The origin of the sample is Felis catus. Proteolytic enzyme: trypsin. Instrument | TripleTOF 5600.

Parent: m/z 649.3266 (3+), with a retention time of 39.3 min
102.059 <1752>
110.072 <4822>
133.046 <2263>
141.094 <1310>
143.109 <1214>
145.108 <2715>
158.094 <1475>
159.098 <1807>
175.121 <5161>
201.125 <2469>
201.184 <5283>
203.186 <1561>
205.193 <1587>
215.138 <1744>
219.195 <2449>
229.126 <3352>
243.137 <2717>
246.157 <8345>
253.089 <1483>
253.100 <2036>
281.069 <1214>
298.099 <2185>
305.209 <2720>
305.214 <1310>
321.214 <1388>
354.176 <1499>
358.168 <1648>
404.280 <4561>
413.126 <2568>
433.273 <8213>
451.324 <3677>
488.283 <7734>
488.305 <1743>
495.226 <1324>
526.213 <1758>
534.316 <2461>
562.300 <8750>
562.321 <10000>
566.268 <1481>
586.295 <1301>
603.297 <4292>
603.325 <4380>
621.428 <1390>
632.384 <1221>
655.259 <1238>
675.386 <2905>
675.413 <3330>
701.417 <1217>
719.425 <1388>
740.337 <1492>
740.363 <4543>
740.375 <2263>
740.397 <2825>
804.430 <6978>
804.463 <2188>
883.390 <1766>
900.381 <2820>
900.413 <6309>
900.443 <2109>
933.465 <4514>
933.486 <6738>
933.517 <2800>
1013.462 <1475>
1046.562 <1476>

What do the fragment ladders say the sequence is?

With a charge of 3+, the precursor at m/z 649.3266 amounts to 1944.958 Da as a neutral molecule.

y ladder as read from the C-terminus, with water plus a proton (19.018) as the base:
y1 175.121: +156.103 = R
y2 246.157: +71.036 = A
y4 488.283: +242.126 = possibly E + L/I (order not shown)
y6 740.363: +252.080 = possibly D + H (order not shown)
y7 900.413: +160.050 = C(+57.02)
From the final y ion to the whole peptide (MH+): 1045.55 = a gap (residues unknown)

Reading from the N-terminal end, the b series starts at a proton (1.007):
b1 433.273: +432.266 = Q with the terminal +304.21
b2 562.321: +129.048 = E
b3 675.386: +113.065 = L/I
b4 804.430: +129.044 = E
b5 933.486: +129.056 = E
b6 1046.562: +113.076 = L/I

Result: [iTRAQ8plex]-QELEELC[Carbamidomethyl]<gap 252.080><gap 242.126>AR, incomplete where a mass is shown. Mass does not tell L from I, so L stands for either.

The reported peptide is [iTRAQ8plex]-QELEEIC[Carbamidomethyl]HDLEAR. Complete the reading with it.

252.080 Da is HD, whose residues add up to 252.086.
242.126 Da is LE, whose residues add up to 242.127.
Calculated mass 1944.952 Da; observed 1944.958 Da.

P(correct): 99%
Fragment annotation: 562.321: b2, 246.157: y2, 433.273: b1, 488.283: y4, 804.430: b4, 933.486: b5, 900.413: y7, 175.121: y1, 110.072: imm(H), 740.363: y6, 229.126: y2-NH3, 675.386: b3, 243.137: int EL, 413.126: int C[Carbamidomethyl]HD, 534.316: a2, 298.099: int C[Carbamidomethyl]H, 883.390: y7-NH3, 526.213: int IC[Carbamidomethyl]HD, 215.138: int EL-CO, 358.168: y3-NH3, 1046.562: b6, 158.094: y1-NH3, 305.214: intact tag, 586.295: y5-NH3